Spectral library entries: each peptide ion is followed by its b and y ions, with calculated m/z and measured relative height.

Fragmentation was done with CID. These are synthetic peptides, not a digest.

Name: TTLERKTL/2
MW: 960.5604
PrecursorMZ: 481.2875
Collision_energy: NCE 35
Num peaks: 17
203.103 18 b_2
233.150 17 y_2
316.187 3 b_3
323.698 4 y_5(2+)
361.245 5 y_3
365.216 9 b_6(2+)
380.240 74 y_6(2+)
415.740 100 b_7(2+)
430.764 37 y_7(2+)
445.229 12 b_4
517.346 32 y_4
601.330 6 b_5
646.388 38 y_5
729.425 58 b_6
759.472 63 y_6
830.473 1 b_7
860.520 3 y_7

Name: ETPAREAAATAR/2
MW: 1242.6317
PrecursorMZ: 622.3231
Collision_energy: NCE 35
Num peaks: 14
175.119 1 y_1
347.204 2 y_3
418.241 2 y_4
458.752 1 y_9(2+)
489.278 6 y_5
499.749 8 b_10(2+)
507.278 13 y_10(2+)
555.289 2 b_5
557.802 100 y_11(2+)
560.315 8 y_6
684.331 2 b_6
689.358 8 y_7
897.442 3 b_9
1069.527 7 b_11

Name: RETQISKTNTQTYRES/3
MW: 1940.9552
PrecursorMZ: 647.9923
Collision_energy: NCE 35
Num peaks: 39
258.132 2 b_4(2+)
286.151 5 b_2
314.674 2 b_5(2+)
328.156 1 y_5(2+)
358.190 6 b_6(2+)
387.199 4 b_3
391.194 14 y_3
392.185 5 y_6(2+)
422.238 4 b_7(2+)
442.709 23 y_7(2+)
472.762 26 b_8(2+)
499.731 2 y_8(2+)
515.257 47 b_4
529.783 24 b_9(2+)
550.254 12 y_9(2+)
554.257 37 y_4
580.307 11 b_10(2+)
614.302 20 y_10(2+)
628.341 100 b_5
655.305 57 y_5
657.818 7 y_11(2+)
694.860 5 b_12(2+)
714.360 12 y_12(2+)
715.373 78 b_6
776.392 4 b_13(2+)
778.389 2 y_13(2+)
783.363 66 y_6
828.913 6 y_14(2+)
843.468 83 b_7
854.442 8 b_14(2+)
884.411 68 y_7
893.434 9 y_15(2+)
918.964 3 b_15(2+)
944.516 5 b_8
998.454 52 y_8
1058.559 3 b_9
1099.501 50 y_9
1227.596 4 y_10
1314.628 3 y_11

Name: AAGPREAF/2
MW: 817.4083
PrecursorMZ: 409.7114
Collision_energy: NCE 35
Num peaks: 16
143.081 16 b_2
166.086 31 y_1
200.103 6 b_3
237.123 4 y_2
310.164 3 y_5(2+)
327.172 9 b_7(2+)
338.674 100 y_6(2+)
366.166 2 y_3
374.193 16 y_7(2+)
453.257 2 b_5
522.267 2 y_4
582.299 6 b_6
619.320 14 y_5
653.337 46 b_7
676.341 69 y_6
747.378 2 y_7

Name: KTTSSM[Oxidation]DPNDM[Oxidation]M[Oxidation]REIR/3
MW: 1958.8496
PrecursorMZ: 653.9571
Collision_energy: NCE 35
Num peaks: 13
288.203 18 y_2
434.212 12 y_6(2+)
597.274 100 y_9(2+)
620.745 10 b_11(2+)
767.324 57 b_7
772.313 6 b_13(2+)
815.337 10 y_13(2+)
836.834 31 b_14(2+)
865.861 31 y_14(2+)
867.418 8 y_6
893.376 2 b_15(2+)
916.385 59 y_15(2+)
1093.447 4 b_10

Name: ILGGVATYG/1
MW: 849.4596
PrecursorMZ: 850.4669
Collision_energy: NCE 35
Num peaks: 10
340.150 3 y_3
411.187 3 y_4
440.287 13 b_5
510.256 4 y_5
511.324 21 b_6
567.277 7 y_6
612.372 31 b_7
624.299 16 y_7
737.383 7 y_8
775.435 100 b_8

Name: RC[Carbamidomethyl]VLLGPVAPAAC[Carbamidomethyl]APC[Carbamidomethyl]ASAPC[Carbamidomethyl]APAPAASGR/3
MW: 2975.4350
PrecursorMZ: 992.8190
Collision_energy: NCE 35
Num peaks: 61
319.172 2 y_3
390.210 2 y_4
416.207 2 b_3
483.781 1 b_9(2+)
527.759 22 y_11(2+)
529.292 6 b_4
558.299 20 y_6
563.277 4 y_12(2+)
567.826 1 b_11(2+)
603.345 1 b_12(2+)
606.793 1 y_13(2+)
629.337 1 y_7
642.376 11 b_5
683.360 5 b_13(2+)
699.397 5 b_6
718.879 13 b_14(2+)
722.327 2 y_15(2+)
726.389 35 y_8
767.405 2 b_15(2+)
770.853 44 y_16(2+)
796.450 1 b_7
797.426 12 y_9
806.372 9 y_17(2+)
847.420 10 b_16(2+)
882.939 23 b_17(2+)
886.387 8 y_18(2+)
895.518 13 b_8
921.906 8 y_19(2+)
926.455 22 b_18(2+)
957.457 11 y_10
961.974 100 b_19(2+)
966.555 35 b_9
1005.951 6 y_21(2+)
1010.500 2 b_20(2+)
1041.469 11 y_22(2+)
1054.510 93 y_11
1090.515 4 b_21(2+)
1091.004 7 y_23(2+)
1125.547 26 y_12
1134.645 4 b_11
1139.530 5 y_24(2+)
1168.041 11 y_25(2+)
1174.560 3 b_23(2+)
1205.682 4 b_12
1210.079 32 b_24(2+)
1212.579 17 y_13
1224.583 6 y_26(2+)
1281.125 2 y_27(2+)
1283.616 6 y_14
1294.124 10 b_26(2+)
1329.642 12 b_27(2+)
1330.659 3 y_28(2+)
1365.713 5 b_13
1373.158 7 b_28(2+)
1401.669 3 b_29(2+)
1410.674 2 y_29(2+)
1436.750 20 b_14
1443.647 2 y_15
1540.699 17 y_16
1611.737 2 y_17
1922.940 7 b_19

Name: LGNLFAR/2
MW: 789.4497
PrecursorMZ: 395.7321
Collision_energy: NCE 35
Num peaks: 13
171.113 35 b_2
175.119 63 y_1
246.156 38 y_2
253.658 1 y_4(2+)
285.156 75 b_3
310.679 32 y_5(2+)
339.190 3 y_6(2+)
393.224 1 y_3
506.309 67 y_4
545.308 13 b_5
616.345 7 b_6
620.352 100 y_5
677.373 64 y_6

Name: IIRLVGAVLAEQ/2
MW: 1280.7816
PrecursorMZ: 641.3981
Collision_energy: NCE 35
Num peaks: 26
227.175 1 b_2
276.119 14 y_2
326.729 1 b_6(2+)
347.156 20 y_3
383.277 9 b_3
411.782 5 b_8(2+)
460.240 63 y_4
468.324 10 b_9(2+)
496.361 8 b_4
503.842 15 b_10(2+)
528.314 8 y_10(2+)
559.309 33 y_5
568.364 42 b_11(2+)
584.856 10 y_11(2+)
595.429 43 b_5
630.346 15 y_6
652.450 7 b_6
687.367 31 y_7
723.488 37 b_7
786.436 6 y_8
822.556 100 b_8
899.520 11 y_9
935.640 74 b_9
1006.677 69 b_10
1055.621 10 y_10
1135.720 60 b_11

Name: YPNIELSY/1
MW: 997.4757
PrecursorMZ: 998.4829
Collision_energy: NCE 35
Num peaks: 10
375.166 10 b_3
382.197 1 y_3
488.250 34 b_4
511.240 4 y_4
617.293 64 b_5
624.324 2 y_5
730.377 100 b_6
738.367 3 y_6
817.409 66 b_7
835.420 21 y_7

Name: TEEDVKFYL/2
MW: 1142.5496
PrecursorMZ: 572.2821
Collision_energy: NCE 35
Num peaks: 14
231.098 40 b_2
295.165 13 y_2
360.140 13 b_3
442.234 10 y_3
457.237 6 y_7(2+)
475.167 13 b_4
506.735 56 b_8(2+)
521.758 2 y_8(2+)
669.397 16 y_5
702.330 7 b_6
784.424 27 y_6
849.399 21 b_7
913.467 100 y_7
1012.462 42 b_8

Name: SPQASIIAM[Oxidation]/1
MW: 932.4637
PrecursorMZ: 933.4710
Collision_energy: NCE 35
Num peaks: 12
313.151 3 b_3
350.174 5 y_3
384.188 17 b_4
463.258 5 y_4
471.220 9 b_5
550.291 10 y_5
584.304 48 b_6
621.328 7 y_6
697.388 100 b_7
749.386 10 y_7
768.425 79 b_8
846.439 2 y_8

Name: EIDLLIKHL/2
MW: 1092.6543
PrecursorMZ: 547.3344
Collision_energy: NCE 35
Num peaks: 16
243.134 5 b_2
269.161 23 y_2
358.161 9 b_3
368.758 9 y_6(2+)
397.256 23 y_3
426.271 23 y_7(2+)
471.245 14 b_4
481.787 100 b_8(2+)
482.813 14 y_8(2+)
510.340 32 y_4
584.329 14 b_5
623.424 32 y_5
697.413 9 b_6
736.508 14 y_6
851.535 23 y_7
962.567 5 b_8

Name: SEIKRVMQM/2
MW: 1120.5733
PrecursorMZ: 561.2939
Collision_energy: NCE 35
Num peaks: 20
217.082 21 b_2
278.117 11 y_2
330.166 7 b_3
332.667 5 y_5(2+)
357.219 3 b_6(2+)
396.715 16 y_6(2+)
409.157 7 y_3
422.739 5 b_7(2+)
453.257 100 y_7(2+)
458.261 3 b_4
486.768 82 b_8(2+)
508.226 10 y_4
517.778 7 y_8(2+)
614.362 10 b_5
664.327 33 y_5
713.430 15 b_6
792.422 28 y_6
844.471 31 b_7
905.506 11 y_7
972.530 7 b_8